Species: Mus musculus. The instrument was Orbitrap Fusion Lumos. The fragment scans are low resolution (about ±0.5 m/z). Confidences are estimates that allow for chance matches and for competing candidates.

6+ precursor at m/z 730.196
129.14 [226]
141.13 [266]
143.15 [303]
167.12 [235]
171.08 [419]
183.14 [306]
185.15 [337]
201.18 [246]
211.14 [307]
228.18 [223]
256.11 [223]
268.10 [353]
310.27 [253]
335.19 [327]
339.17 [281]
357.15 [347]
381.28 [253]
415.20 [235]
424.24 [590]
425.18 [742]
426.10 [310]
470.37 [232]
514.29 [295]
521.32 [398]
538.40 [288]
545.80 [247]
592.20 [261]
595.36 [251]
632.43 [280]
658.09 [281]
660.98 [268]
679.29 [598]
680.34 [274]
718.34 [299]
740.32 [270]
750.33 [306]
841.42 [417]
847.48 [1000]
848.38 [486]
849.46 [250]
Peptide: unknown
Neutral mass: 4375.132 Da